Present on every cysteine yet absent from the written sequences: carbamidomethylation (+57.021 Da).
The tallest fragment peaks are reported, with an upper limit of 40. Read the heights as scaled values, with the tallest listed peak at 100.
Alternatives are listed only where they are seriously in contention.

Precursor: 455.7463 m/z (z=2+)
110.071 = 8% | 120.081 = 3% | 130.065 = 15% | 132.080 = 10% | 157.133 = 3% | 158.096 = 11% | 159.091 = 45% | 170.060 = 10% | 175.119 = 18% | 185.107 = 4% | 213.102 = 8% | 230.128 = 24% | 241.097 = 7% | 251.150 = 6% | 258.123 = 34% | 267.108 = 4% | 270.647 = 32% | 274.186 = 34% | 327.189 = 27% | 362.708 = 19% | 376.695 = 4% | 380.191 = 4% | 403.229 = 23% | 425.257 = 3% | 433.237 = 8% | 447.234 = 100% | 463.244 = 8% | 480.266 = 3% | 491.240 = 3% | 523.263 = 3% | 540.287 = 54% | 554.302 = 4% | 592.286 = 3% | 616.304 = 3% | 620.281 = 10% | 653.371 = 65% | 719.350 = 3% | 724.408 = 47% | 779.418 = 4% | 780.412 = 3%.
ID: WALHEVR, probability 99%
PTMs: none | Molecular formula: C42H63N13O10 | Intensity explained: 81% | From protein: Protein cramped-like (CRAMP1, Q96RY5) | Taxon: Homo sapiens | Observed mass: 909.478 Da
Marked peaks: Imm-H at 110.071; Imm-W at 159.091; y1 at 175.119; a2 at 230.128; int(LH) at 251.150; b2 at 258.123; int(HE) at 267.108; y4++ at 270.647; y2 at 274.186; y5++ at 327.189; y6++ at 362.708; int(LHE) at 380.191; y3 at 403.229; parent-NH3++ at 447.234; y4-NH3 at 523.263; y4 at 540.287; y5 at 653.371; y6 at 724.408

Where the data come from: This one is from Homo sapiens. Proteins were proteolysed with trypsin. Fragmentation method: HCD.